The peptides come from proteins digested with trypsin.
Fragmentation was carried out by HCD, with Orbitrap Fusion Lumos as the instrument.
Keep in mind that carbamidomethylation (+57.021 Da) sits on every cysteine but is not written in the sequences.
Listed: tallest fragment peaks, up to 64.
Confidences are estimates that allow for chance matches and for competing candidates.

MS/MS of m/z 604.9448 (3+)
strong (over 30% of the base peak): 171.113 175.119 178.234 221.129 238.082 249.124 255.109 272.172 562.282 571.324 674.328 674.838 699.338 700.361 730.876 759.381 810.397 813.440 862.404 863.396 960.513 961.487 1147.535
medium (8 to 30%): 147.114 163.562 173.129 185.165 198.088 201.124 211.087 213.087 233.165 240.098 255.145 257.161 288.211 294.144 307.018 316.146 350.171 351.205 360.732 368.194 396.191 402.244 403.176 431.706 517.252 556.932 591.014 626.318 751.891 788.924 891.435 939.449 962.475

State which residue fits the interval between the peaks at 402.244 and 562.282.
Measured gap 160.038 versus residue mass 160.031: a match to cysteine (C) with carbamidomethylation.

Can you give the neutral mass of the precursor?
Neutral mass: 1811.813 Da; formula: (m/z − 1.00728) × 3.

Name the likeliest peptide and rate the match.
S[Phospho]QGLSLDAVYHCLNR
Probability correct: 99%
Competing matches: none found

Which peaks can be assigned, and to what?
| m/z | ion |
|---|---|
| 175.119 | y1+ |
| 198.088 | b2-H3PO4+ |
| 255.109 | b3-H3PO4+ |
| 350.171 | y5++ |
| 368.194 | b4-H3PO4+ |
| 402.244 | y3+ |
| 431.706 | y6++ |
| 562.282 | y4+ |
| 674.328 | y11++ |
| 699.338 | y5+ |
| 730.876 | y12++ |
| 759.381 | y13++ |
| 862.404 | y6+ |
| 1147.535 | y9+ |